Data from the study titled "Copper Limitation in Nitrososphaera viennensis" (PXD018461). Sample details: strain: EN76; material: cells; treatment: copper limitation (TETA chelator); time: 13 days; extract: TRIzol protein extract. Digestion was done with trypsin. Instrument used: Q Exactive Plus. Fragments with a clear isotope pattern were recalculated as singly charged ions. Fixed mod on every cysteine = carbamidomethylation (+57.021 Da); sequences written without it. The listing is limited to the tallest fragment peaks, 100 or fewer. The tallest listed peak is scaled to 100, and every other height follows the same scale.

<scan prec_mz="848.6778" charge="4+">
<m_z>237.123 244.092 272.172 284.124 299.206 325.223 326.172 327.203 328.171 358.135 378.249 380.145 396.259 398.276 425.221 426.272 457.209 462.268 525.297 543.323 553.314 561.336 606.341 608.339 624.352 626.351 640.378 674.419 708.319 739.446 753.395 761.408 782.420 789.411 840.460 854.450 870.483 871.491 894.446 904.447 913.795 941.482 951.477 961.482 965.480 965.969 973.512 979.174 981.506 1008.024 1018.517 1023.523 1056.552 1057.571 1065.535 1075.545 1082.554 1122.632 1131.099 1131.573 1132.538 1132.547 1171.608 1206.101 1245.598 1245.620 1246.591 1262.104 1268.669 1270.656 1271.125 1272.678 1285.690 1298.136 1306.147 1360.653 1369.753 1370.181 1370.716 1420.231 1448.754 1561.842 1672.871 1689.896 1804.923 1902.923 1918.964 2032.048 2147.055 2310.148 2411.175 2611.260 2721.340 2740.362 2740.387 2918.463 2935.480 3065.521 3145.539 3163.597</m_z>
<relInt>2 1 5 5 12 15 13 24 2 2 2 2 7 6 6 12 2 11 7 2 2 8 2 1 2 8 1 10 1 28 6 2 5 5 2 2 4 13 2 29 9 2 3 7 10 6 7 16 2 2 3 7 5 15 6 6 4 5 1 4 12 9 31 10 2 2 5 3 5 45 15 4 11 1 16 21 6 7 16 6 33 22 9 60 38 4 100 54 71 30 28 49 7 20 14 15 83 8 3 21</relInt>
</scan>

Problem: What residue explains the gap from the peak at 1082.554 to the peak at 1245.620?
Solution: Between the peaks lies a gap of 163.066, matching tyrosine (Y), for which the residue mass is 163.063.

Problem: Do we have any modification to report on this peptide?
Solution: Nope.

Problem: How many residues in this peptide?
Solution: Residue count: 28.

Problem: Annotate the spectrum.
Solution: 244.092 DQ internal | 299.206 VKA internal | 325.223 PVK internal | 326.172 b3 | 328.171 MPV internal | 358.135 NDQ internal | 380.145 TYD internal | 396.259 PVKA internal | 425.221 PMPV internal | 457.209 b4 | 462.268 y4 | 543.323 y5-18 | 553.314 y9-17(2+) | 561.336 y5 | 624.352 PMPVKA internal | 626.351 PVKAET internal | 674.419 y6 | 894.446 y14-17(2+) | 913.795 y22(3+) | 951.477 y15-17(2+) | 979.174 y24(3+) | 981.506 b9 | 1008.024 y16-17(2+) | 1065.535 b10-17 | 1082.554 b10 | 1122.632 y9 | 1206.101 y19(2+) | 1245.620 b11 | 1262.104 y20-17(2+) | 1268.669 y10-17 | 1285.690 y10 | 1306.147 y21(2+) | 1360.653 b12 | 1370.181 y22(2+) | 1448.754 y11 | 1561.842 y12 | 1672.871 y13-17 | 1689.896 y13 | 1804.923 y14 | 1918.964 y15 | 2032.048 y16 | 2147.055 y17 | 2310.148 y18 | 2411.175 y19 | 2611.260 y21 | 2721.340 y22-18 | 2918.463 y24-17 | 2935.480 y24 | 3145.539 y26-18 | 3163.597 y26

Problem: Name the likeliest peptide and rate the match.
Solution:
#1 DLPMPVKAETYDINDQLYYRYELVSLSR (confidence 98%)

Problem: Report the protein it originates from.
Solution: DUF3108 domain-containing protein (NVIE_027780, A0A060HPJ0), residues 204 to 231.

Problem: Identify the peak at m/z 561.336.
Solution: Ion y5 is the peak at m/z 561.336: the last 5 residues (VSLSR), charge 1+.

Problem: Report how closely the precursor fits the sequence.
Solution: The error is +0.4 ppm, given a calculated m/z of 848.6774.

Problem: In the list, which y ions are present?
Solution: y4, y5, y6, y9, y10, y11, y12, y13, y14, y15, y16, y17, y18, y19, y21, y22, y24 and y26.